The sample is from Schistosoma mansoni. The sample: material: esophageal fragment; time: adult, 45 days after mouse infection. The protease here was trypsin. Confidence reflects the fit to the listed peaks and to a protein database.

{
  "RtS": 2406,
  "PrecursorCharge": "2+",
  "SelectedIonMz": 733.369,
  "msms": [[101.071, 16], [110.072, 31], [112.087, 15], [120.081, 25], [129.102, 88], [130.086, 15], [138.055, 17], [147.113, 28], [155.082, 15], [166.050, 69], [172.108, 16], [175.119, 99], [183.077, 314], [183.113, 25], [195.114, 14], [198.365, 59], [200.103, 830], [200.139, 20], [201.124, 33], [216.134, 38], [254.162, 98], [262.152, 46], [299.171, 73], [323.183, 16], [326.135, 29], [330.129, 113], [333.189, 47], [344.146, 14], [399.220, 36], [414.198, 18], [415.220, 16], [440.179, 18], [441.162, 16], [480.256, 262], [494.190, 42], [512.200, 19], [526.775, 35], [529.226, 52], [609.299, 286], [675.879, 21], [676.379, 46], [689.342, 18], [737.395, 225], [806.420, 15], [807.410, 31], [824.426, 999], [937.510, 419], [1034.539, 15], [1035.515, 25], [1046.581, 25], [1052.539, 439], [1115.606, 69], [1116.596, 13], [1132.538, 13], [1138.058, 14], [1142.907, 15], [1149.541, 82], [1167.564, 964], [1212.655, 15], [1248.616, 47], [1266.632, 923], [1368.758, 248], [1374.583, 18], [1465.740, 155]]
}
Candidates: {"AQVDDISKEFASR": "99%"}
Modifications: none | Molecular formula: C62H100N18O23 | Calculated monoisotopic mass: 1464.7209 Da | Matched intensity: 82% | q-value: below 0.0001 | Source protein: Citrate synthase (A0A3Q0KVH9) | Location: 133-145
Fragment ions: 101.071 [imm. Q] | 112.087 [imm. R-NH3] | 120.081 [imm. F] | 172.108 [a2] | 175.119 [y1] | 183.077 [b2-NH3] | 183.113 [int(IS-H2O)] | 200.103 [b2] | 201.124 [int(IS)] | 216.134 [int(SK)] | 262.152 [y2] | 299.171 [b3] | 330.129 [int(VDD)] | 333.189 [y3] | 344.146 [int(DDI)] | 414.198 [b4] | 480.256 [y4] | 512.200 [b5-NH3] | 526.775 [y9 2+] | 529.226 [b5] | 609.299 [y5] | 689.342 [y12-NH3 2+] | 737.395 [y6] | 806.420 [y7-H2O] | 824.426 [y7] | 937.510 [y8] | 1035.515 [y9-NH3] | 1052.539 [y9] | 1167.564 [y10] | 1248.616 [y11-H2O] | 1266.632 [y11]